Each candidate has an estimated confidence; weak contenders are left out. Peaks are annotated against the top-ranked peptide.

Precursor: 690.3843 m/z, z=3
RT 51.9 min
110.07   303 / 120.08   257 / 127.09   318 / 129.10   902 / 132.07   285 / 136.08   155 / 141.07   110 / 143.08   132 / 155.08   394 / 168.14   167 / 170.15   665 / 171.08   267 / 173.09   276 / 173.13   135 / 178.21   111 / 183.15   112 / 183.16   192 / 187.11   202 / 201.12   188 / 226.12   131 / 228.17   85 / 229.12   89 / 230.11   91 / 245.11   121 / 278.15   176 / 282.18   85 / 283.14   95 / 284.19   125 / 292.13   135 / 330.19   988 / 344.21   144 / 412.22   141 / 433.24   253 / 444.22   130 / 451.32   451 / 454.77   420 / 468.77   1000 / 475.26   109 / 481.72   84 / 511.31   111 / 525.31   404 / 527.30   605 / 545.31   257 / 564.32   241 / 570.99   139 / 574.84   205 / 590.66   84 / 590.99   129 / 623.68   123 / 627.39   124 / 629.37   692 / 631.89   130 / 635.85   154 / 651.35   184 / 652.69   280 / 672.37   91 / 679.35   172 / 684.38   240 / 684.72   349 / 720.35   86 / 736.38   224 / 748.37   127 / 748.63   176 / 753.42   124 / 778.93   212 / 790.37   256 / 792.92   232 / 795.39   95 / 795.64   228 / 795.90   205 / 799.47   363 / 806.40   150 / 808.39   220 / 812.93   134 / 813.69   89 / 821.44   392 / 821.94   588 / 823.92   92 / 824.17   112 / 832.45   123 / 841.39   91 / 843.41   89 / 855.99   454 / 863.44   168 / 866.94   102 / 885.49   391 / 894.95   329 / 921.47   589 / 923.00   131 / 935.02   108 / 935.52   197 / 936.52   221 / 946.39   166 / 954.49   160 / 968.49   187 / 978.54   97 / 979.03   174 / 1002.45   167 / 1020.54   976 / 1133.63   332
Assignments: {"y2": 278.15, "y5": 564.32, "y6": 679.35, "y7": 808.39, "y8": 921.47, "y9": 1020.54, "y10": 1133.63, "y11^2+": 635.85, "y15^2+": 821.44, "y16^2+": 885.49, "y16^3+": 590.66, "y17^2+": 935.02, "y17^3+": 623.68, "y18^2+": 978.54, "y18^3+": 652.69, "b2": 201.12, "b6": 627.39, "b8": 799.47, "b9": 936.52, "b9^2+": 468.77, "b10^2+": 525.31, "b11^2+": 574.84, "b14^2+": 753.42, "b16^2+": 832.45, "y1-H2O": 129.10, "y7-H2O": 790.37, "b3-H2O": 282.18, "a2": 173.13, "prec-H2O^3+": 684.38, "Imm-H": 110.07, "y16^3+ isotope": 590.99, "prec-H2O^3+ isotope": 684.72, "y15^2+ isotope": 821.94, "y17^2+ isotope": 935.52}
Candidate: LSVKAQTAHIVLEDGTKMK
Est. probability: 99%
Mass error: -1.9 ppm; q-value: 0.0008; Protein: Carbamoyl-phosphate synthase [ammonia], mitochondrial (CPS1, P31327); Position in protein: 39-57; Taxon: Homo sapiens; Measured neutral mass: 2068.131 Da; Order not fixed by the main ion series: A5-Q6, T7-A8, G15-T16, M18-K19

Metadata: The material is from Homo sapiens. The sample: extract: HLA-I bound peptides (immunoprecipitation). Which protease was used? None; the peptides were measured undigested. Setup: Orbitrap Fusion Lumos, HCD.